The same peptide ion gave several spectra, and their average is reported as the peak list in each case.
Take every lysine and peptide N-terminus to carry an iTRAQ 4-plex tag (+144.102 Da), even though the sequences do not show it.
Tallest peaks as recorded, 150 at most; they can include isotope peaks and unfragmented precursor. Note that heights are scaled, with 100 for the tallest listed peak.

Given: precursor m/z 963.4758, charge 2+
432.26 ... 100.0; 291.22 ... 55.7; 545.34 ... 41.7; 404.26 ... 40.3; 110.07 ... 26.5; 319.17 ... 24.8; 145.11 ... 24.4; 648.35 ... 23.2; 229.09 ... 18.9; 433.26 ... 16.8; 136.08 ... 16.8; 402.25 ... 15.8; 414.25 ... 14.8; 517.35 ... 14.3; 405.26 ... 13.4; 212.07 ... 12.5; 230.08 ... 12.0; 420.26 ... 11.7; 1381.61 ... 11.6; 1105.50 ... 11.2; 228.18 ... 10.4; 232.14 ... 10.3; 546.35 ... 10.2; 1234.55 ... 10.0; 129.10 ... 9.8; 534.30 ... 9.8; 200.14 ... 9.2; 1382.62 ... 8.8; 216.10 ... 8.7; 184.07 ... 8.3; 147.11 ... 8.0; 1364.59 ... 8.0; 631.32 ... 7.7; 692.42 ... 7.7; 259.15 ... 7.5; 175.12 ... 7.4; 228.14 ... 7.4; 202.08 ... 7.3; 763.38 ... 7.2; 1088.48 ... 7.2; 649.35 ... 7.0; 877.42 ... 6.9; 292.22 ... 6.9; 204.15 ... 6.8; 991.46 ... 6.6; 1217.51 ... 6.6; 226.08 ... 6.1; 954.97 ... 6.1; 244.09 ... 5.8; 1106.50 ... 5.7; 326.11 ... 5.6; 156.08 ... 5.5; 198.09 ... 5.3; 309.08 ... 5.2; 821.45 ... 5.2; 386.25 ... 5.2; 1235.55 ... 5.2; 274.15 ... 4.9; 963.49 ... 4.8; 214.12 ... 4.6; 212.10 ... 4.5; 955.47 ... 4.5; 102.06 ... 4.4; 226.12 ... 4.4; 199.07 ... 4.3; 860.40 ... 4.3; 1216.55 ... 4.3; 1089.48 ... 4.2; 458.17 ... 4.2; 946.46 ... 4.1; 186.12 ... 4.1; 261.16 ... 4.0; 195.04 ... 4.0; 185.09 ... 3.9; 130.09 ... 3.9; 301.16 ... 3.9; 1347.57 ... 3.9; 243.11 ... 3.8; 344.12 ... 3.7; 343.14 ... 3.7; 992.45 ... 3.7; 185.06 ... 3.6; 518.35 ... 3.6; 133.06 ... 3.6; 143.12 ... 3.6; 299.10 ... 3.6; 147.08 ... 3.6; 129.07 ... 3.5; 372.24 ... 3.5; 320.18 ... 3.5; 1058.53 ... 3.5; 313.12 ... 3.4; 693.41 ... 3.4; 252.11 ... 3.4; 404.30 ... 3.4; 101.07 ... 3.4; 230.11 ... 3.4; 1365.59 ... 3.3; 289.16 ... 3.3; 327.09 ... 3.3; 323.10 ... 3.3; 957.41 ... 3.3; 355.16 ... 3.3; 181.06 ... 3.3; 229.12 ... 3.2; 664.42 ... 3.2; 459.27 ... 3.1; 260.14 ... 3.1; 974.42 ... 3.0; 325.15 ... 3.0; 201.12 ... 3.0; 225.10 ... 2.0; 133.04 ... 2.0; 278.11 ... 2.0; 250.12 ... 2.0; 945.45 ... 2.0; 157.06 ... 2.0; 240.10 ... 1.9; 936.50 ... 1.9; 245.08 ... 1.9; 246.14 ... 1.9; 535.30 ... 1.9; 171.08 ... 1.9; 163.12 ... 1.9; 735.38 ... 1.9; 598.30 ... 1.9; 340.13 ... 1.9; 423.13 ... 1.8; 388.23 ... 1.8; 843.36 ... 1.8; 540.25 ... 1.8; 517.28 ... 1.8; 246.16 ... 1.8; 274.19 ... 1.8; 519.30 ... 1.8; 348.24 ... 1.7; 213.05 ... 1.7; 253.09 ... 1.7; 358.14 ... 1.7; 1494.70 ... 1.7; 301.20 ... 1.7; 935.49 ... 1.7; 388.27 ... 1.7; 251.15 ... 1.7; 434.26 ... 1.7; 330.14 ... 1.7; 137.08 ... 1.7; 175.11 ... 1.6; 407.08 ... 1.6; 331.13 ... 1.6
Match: SSLIFENNNDNNEK (confidence 99%)
Backbone bonds with an ion: 13 of 13 | Order not fixed by the main ion series: none
Identified fragments:
ion	m/z
b3	432.26
y1	291.22
b4	545.34
a3	404.26
b2	319.17
whole tag	145.11
y4	648.35
NN internal	229.09
b3 M+1	433.26
y2-H2O	402.25
b3-H2O	414.25
a4	517.35
a3 M+1	405.26
ND internal	230.08
y2	420.26
y10	1381.61
y8	1105.50
b1	232.14
b4 M+1	546.35
y9	1234.55
y3	534.30
y10 M+1	1382.62
EN-CO internal	216.10
y10-NH3	1364.59
y4-NH3	631.32
b5	692.42
ND-CO internal	202.08
y5	763.38
y8-NH3	1088.48
y4 M+1	649.35
y6	877.42
y1 M+1	292.22
a1	204.15
y7	991.46
y9-NH3	1217.51
EN-H2O internal	226.08
precursor-NH3^2	954.97
EN internal	244.09
y8 M+1	1106.50
b6	821.45
y9 M+1	1235.55
precursor^2	963.49
precursor-NH3^2 M+1	955.47
Imm-E	102.06
y6-NH3	860.40
y8-NH3 M+1	1089.48
NNND internal	458.17
IF internal	261.16
b2-H2O	301.16
NND internal	344.12
NNN internal	343.14
y7 M+1	992.45
a4 M+1	518.35
b2 M+1	320.18
b5 M+1	693.41
y10-NH3 M+1	1365.59
a5	664.42
SL internal	201.12
b7 M+1	936.50
y3 M+1	535.30
ENN-H2O internal	340.13
y3-NH3	517.28
y1-NH3	274.19
ENN internal	358.14
y11	1494.70
b7	935.49
b3 M+2	434.26

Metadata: Species of origin: Plasmodium falciparum. Fragmentation = HCD.